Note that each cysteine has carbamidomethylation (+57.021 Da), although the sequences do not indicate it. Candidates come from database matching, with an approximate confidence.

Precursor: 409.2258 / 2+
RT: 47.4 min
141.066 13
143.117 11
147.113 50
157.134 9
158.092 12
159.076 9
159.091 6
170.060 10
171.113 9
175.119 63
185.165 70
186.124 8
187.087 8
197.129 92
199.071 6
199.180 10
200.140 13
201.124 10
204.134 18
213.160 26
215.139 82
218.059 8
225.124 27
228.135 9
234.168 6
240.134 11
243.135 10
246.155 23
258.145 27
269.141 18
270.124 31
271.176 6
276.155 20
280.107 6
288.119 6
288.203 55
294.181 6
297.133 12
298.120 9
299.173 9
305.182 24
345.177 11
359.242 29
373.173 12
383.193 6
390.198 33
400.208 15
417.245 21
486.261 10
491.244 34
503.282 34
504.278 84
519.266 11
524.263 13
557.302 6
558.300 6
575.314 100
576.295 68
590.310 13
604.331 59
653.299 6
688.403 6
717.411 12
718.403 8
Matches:
#1 ELASELR	99%
PTMs: none | Formula: C34H60N10O13 | Precursor error: +3.6 ppm | Explained intensity: 33% | Order taken from the database: none
Labelled peaks:
141.066 13 unknown
143.117 11 unknown
147.113 50 unknown
157.134 9 unknown
158.092 12 y1-NH3
159.076 9 unknown
159.091 6 unknown
170.060 10 unknown
171.113 9 unknown
175.119 63 y1
185.165 70 unknown
186.124 8 unknown
187.087 8 unknown
197.129 92 unknown
199.071 6 unknown
199.180 10 unknown
200.140 13 unknown
201.124 10 unknown
204.134 18 unknown
213.160 26 unknown
215.139 82 a2
218.059 8 unknown
225.124 27 b2-H2O
228.135 9 unknown
234.168 6 unknown
240.134 11 unknown
243.135 10 b2
246.155 23 unknown
258.145 27 unknown
269.141 18 unknown
270.124 31 unknown
271.176 6 y2-NH3
276.155 20 unknown
280.107 6 unknown
288.119 6 internal ASE
288.203 55 y2
294.181 6 unknown
297.133 12 unknown
298.120 9 unknown
299.173 9 unknown
305.182 24 unknown
345.177 11 unknown
359.242 29 unknown
373.173 12 unknown
383.193 6 b4-H2O
390.198 33 unknown
400.208 15 unknown
417.245 21 y3
486.261 10 unknown
491.244 34 unknown
503.282 34 unknown
504.278 84 y4
519.266 11 unknown
524.263 13 unknown
557.302 6 y5-H2O
558.300 6 unknown
575.314 100 y5
576.295 68 unknown
590.310 13 unknown
604.331 59 unknown
653.299 6 unknown
688.403 6 y6
717.411 12 unknown
718.403 8 unknown
Probably co-isolated: VLLGETGK/2 at m/z 408.75, with y1 147.113, y2 204.134, b2 213.160, y3 305.182, y5 491.244, y6 604.331, y7 717.411

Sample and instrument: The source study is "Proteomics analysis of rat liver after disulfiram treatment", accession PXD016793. Taxonomy: Rattus norvegicus. Experimental condition: strain: Sprague-Dawley; material: liver; treatment: disulfiram; dose: 100 mg/kg body weight; medium: standard diet; time: 12 weeks. The enzyme used for digestion was trypsin. Fragmentation by HCD; spectra measured on Q Exactive.